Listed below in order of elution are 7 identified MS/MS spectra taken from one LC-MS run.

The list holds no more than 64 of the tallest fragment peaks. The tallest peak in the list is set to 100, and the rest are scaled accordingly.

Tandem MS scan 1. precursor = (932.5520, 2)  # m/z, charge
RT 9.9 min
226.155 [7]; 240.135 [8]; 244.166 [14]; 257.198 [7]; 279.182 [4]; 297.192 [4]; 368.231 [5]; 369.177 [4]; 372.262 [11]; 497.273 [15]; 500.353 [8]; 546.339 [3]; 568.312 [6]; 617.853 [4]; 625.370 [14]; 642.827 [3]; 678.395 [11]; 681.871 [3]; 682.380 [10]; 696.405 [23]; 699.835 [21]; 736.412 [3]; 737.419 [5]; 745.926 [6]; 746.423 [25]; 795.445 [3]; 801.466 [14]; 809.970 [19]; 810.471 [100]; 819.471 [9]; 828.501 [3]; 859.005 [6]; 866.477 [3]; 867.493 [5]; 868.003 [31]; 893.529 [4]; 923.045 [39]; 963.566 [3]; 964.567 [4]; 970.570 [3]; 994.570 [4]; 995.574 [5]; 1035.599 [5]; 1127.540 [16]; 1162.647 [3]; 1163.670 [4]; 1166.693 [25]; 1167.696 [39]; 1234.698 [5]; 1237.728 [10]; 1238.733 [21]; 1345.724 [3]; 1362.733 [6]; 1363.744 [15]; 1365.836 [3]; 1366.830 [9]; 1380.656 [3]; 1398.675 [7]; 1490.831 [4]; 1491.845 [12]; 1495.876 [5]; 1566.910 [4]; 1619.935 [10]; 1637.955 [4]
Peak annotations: 244.166 (y2); 372.262 (y3); 500.353 (y4); 828.501 (y8); 970.570 (y10); 1166.693 (y12); 1237.728 (y13); 1365.836 (y14); 867.493 (y18++); 226.155 (b2); 297.192 (b3); 368.231 (b4); 497.273 (b5); 625.370 (b6); 696.405 (b7); 963.566 (b10); 1162.647 (b13); 1362.733 (b15); 681.871 (b15++); 1490.831 (b16); 745.926 (b16++); 809.970 (b17++); 1619.935 (y17-NH3); 279.182 (b3-H2O); 678.395 (b7-H2O); 1345.724 (b15-NH3); 801.466 (b17-NH3++); 923.045 (parent-NH3++); 240.135 (PAA internal); 257.198 (KK internal); 369.177 (PAAE internal); 568.312 (PAAEKA internal); 746.423 (b16++ isotope); 810.471 (b17++ isotope); 964.567 (b10 isotope); 1167.696 (y12 isotope); 1238.733 (y13 isotope); 1363.744 (b15 isotope); 1366.830 (y14 isotope); 1491.845 (b16 isotope)
Ranking:
1) KPAAEKAPVAAGAAEKKPK at M+2 | 99%
Formula: C83H144N24O24
Backbone bonds with an ion: 14 of 18
Observed mass: 1863.089 Da (M+2 peak)

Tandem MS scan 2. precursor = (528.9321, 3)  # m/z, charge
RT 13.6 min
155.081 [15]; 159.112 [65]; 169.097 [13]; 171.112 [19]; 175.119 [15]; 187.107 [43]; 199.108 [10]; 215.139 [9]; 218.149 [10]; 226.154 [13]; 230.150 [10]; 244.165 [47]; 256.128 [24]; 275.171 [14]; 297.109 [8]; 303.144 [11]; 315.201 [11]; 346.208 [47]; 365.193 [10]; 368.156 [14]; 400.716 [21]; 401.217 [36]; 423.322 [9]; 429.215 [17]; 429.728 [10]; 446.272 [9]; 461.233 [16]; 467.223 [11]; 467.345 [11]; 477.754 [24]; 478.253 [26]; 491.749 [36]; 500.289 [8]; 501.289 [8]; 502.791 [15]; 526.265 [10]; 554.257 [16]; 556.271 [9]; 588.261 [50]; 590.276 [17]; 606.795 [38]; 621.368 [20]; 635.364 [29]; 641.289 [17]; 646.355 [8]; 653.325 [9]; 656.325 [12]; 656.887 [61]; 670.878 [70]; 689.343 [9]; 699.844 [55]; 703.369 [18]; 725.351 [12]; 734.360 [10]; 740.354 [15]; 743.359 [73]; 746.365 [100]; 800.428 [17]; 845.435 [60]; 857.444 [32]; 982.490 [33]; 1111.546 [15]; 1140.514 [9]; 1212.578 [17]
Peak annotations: 218.149 (y2); 275.171 (y3); 346.208 (y4); 461.233 (y5); 590.276 (y6); 689.343 (y7); 746.365 (y8); 845.435 (y9); 982.490 (y10); 491.749 (y10++); 556.271 (y11++); 1212.578 (y12); 606.795 (y12++); 656.325 (y13++); 699.844 (y14++); 743.359 (y15++); 187.107 (b2); 740.354 (b7); 734.360 (y15-H2O++); 169.097 (b2-H2O); 256.128 (b3-H2O); 159.112 (a2); 368.156 (TEH internal); 467.223 (VTEH internal)
Ranking:
1) VSSVTEHVGVQ[Deamidated]DAGAK | 99%
Formula: C66H109N19O26
Precursor error: -2.9 ppm
Backbone bonds with an ion: 14 of 15
Observed mass: 1583.774 Da

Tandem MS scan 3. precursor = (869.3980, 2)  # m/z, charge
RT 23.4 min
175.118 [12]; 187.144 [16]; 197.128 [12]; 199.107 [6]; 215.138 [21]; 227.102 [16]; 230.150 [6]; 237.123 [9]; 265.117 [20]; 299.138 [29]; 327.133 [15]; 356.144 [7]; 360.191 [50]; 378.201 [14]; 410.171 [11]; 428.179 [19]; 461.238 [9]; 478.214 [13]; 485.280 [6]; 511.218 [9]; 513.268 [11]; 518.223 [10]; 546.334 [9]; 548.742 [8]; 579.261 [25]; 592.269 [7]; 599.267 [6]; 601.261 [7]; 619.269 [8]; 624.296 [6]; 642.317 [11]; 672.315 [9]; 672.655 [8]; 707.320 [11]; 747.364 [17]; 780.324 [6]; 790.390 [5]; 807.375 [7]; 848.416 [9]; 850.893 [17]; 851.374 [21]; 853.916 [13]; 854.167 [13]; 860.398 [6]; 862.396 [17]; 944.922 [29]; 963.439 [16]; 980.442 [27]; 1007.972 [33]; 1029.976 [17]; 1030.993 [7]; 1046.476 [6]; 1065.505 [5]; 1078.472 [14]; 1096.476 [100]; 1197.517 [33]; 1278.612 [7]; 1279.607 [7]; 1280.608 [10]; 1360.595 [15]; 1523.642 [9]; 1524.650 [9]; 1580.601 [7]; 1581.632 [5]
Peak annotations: 478.214 (y4); 579.261 (y5); 707.320 (y6); 1096.476 (y9); 548.742 (y9++); 1197.517 (y10); 599.267 (y10++); 1360.595 (y11); 1523.642 (y12); 215.138 (b2); 378.201 (b3); 642.317 (b5); 1078.472 (y9-H2O); 197.128 (b2-H2O); 360.191 (b3-H2O); 624.296 (b5-H2O); 187.144 (a2); 860.398 (parent-H2O++); 199.107 (TP internal); 227.102 (PE internal); 230.150 (TK internal); 237.123 (TY-CO internal); 265.117 (TY internal); 299.138 (YY-CO internal); 327.133 (YY internal); 410.171 (TYY-H2O internal); 428.179 (TYY internal); 518.223 (PEYQ internal); 619.269 (PEYQT internal); 747.364 (PEYQTK internal); 1524.650 (y12 isotope)
Ranking:
1) LTYYTPEYQTKDTD | 99%
Formula: C78H112N16O29
Precursor error: +1.9 ppm
Backbone bonds with an ion: 7 of 13
Observed mass: 1736.781 Da

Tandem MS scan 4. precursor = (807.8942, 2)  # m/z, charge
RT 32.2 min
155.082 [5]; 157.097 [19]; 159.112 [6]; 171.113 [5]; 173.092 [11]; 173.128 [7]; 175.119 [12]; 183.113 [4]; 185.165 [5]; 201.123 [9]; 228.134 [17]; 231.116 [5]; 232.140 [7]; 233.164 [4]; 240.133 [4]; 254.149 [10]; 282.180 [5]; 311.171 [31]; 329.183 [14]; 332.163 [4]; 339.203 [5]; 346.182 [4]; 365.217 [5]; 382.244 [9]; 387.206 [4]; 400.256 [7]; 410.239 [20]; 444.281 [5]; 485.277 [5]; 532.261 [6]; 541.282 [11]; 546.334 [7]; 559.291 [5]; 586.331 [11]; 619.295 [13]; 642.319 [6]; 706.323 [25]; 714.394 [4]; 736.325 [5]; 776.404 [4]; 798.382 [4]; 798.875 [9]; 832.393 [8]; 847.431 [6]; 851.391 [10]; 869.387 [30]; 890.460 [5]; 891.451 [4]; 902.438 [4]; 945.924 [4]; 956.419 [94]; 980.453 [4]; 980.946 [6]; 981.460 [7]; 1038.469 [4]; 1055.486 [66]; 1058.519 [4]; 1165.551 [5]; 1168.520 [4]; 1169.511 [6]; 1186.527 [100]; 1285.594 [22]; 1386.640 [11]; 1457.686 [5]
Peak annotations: 175.119 (y1); 232.140 (y2); 346.182 (y3); 532.261 (y4); 619.295 (y5); 706.323 (y6); 869.387 (y7); 956.419 (y8); 1055.486 (y9); 1186.527 (y10); 1285.594 (y11); 1386.640 (y12); 1457.686 (y13); 157.097 (b2); 228.134 (b3); 329.183 (b4); 559.291 (b6); 1038.469 (y9-NH3); 1168.520 (y10-H2O); 1169.511 (y10-NH3); 311.171 (b4-H2O); 410.239 (b5-H2O); 541.282 (b6-H2O); 798.382 (parent-H2O++); 798.875 (parent-NH3++); 155.082 (AT-H2O internal); 171.113 (VA internal); 173.092 (AT internal); 173.128 (TV-CO internal); 183.113 (TV-H2O internal); 201.123 (TV internal); 231.116 (VM internal); 332.163 (TVM internal)
Ranking:
1) GVATVMVSYSSWNGR at M+1 | 99%
Formula: C70H108N20O22S
Backbone bonds with an ion: 13 of 14
Observed mass: 1613.774 Da (M+1 peak)

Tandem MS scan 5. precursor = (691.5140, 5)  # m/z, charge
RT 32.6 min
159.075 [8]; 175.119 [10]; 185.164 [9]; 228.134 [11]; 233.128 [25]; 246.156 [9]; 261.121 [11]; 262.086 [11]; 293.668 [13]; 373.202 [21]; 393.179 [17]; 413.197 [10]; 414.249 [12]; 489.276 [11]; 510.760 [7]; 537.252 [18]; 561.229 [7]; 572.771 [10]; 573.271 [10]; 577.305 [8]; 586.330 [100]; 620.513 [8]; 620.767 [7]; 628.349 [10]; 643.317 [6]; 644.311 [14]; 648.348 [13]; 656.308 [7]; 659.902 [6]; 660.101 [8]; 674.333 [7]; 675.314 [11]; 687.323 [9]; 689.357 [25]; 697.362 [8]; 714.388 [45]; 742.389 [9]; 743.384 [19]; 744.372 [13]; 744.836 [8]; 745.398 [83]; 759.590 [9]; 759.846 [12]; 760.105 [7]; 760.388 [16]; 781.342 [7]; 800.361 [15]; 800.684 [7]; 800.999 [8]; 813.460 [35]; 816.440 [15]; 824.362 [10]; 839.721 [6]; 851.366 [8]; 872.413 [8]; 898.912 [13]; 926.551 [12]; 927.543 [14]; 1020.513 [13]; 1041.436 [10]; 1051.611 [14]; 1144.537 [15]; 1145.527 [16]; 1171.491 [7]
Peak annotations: 175.119 (y1); 246.156 (y2); 414.249 (y4); 577.305 (y5); 648.348 (y6); 745.398 (y7); 373.202 (y7++); 816.440 (y8); 800.684 (y21+++); 824.362 (y22+++); 659.902 (y30^5); 159.075 (b2); 228.134 (a3); 660.101 (y30^5 isotope)
Ranking:
1) SAPYSSGPVHAPDSTWDHNM[Oxidation]FAEHAPAYPAAR | 85%
Formula: C153H213N43O48S
Precursor error: +1.9 ppm
Backbone bonds with an ion: 10 of 31
Observed mass: 3452.534 Da

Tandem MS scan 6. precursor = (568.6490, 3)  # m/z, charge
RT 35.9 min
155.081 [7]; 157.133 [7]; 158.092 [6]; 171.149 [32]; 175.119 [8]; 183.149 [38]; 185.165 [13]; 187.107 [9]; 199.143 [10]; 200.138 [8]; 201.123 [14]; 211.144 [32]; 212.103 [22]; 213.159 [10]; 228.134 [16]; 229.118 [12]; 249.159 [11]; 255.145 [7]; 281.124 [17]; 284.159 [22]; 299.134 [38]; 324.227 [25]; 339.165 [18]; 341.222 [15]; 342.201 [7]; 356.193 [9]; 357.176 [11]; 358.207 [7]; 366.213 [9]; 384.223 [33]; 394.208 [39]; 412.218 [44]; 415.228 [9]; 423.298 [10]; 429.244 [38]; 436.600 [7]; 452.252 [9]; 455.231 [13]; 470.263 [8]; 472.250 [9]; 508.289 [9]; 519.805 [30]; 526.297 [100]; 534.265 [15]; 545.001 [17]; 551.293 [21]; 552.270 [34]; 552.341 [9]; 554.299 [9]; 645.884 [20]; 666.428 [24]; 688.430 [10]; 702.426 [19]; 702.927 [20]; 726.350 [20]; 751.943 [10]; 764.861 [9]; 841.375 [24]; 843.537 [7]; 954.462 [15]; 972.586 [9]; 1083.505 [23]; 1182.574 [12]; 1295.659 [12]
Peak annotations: 455.231 (y4); 554.299 (y5); 726.350 (y7); 841.375 (y8); 954.462 (y9); 1083.505 (y10); 1182.574 (y11); 1295.659 (y12); 199.143 (b2); 171.149 (a2)
Ranking:
1) VVPILVELDGDVNGHK | 90%
Formula: C76H126N20O24
Precursor error: -0.1 ppm
Backbone bonds with an ion: 9 of 15
Observed mass: 1702.925 Da

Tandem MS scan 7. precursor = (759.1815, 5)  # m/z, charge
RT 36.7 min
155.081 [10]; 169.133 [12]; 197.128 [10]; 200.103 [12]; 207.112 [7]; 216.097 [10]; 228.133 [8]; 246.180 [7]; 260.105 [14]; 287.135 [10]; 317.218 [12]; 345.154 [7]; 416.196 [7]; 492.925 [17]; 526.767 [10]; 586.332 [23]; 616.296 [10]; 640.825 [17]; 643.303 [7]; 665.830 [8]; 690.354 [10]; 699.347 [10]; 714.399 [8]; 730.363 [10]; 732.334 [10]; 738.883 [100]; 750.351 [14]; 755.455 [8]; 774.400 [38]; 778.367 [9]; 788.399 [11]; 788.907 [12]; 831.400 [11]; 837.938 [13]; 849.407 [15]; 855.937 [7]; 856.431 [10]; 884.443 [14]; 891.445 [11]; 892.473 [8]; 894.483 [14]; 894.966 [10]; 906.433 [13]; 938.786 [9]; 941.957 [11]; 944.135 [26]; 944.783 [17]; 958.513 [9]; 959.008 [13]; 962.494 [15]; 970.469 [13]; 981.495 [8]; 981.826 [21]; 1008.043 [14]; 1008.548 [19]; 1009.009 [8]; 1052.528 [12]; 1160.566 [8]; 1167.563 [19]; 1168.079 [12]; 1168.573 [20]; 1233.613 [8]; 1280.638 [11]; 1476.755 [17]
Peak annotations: 246.180 (y2); 317.218 (y3); 1052.528 (y9); 526.767 (y9++); 1167.563 (y10); 1280.638 (y11); 640.825 (y11++); 690.354 (y12++); 1476.755 (y13); 738.883 (y13++); 492.925 (y13+++); 774.400 (y14++); 855.937 (y15++); 884.443 (y16++); 941.957 (y17++); 970.469 (y18++); 1168.079 (y22++); 906.433 (y25+++); 944.135 (y26+++); 981.826 (y27+++); 200.103 (b3); 287.135 (b4); 849.407 (b9); 962.494 (b10); 730.363 (y13-NH3++); 416.196 (b5-H2O); 732.334 (b8-H2O); 831.400 (b9-H2O); 155.081 (PG internal); 169.133 (PV-CO internal); 197.128 (PV internal); 216.097 (SQ internal); 228.133 (QV internal); 856.431 (y15++ isotope); 1168.573 (y22++ isotope)
Ranking:
1) GAASFTSQVIIMNHPGQIGN[Deamidated]GYAPVLDC[Carbamidomethyl]HTSHIAVK | 98%
Formula: C166H259N47O51S2
Precursor error: +4.0 ppm
Backbone bonds with an ion: 18 of 35
Observed mass: 3790.871 Da

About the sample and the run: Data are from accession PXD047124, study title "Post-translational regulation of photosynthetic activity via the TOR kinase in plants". The sample was sourced from Nicotiana benthamiana. The study asks how TOR kinase regulates the chloroplast ppGpp synthase RSH3. Proteomic runs in Nicotiana benthamiana leaves test proximity labelling of proteins by TurboID-LST8 against a TurboID-YFP control (with or without co-expressed RSH3-GFP, 30 min or 2 h biotin). They also map phosphosites on immunoprecipitated RSH3 N-terminal region-GFP after TOR inhibition with AZD-8055 or a mock control. Recorded for this sample: material: leaf; treatment: vehicle (DMSO). Digest: trypsin. Acquisition: HCD on Q Exactive.